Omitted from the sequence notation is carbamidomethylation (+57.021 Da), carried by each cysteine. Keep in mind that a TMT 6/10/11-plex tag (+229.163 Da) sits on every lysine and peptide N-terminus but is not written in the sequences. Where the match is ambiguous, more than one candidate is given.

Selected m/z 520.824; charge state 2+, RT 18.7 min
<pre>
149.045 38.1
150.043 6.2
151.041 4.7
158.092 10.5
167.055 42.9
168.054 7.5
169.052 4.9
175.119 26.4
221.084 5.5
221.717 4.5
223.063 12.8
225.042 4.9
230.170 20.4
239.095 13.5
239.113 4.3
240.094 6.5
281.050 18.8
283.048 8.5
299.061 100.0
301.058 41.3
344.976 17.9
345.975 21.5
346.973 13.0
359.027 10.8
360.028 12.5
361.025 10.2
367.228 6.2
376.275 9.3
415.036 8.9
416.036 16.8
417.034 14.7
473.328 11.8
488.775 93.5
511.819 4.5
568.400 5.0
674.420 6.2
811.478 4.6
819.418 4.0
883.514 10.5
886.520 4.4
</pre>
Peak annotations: y1 +R at 175.119, y6 at 674.420, b1 +H at 367.228, y1-17 at 158.092, prec-18^2 at 511.819, cleaved tag at 230.170
Best hit: HVLSLSR
Assignment confidence: 75%
Other possibilities: HVIVSTR (10%)
The fragments do not clearly separate these candidates.

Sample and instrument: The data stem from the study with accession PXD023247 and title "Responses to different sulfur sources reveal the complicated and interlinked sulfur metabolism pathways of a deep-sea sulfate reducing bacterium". The sample originates from Oceanidesulfovibrio marinus. The proteins had been digested by trypsin. For these measurements the instrument was Q Exactive Plus and fragmentation was done by HCD.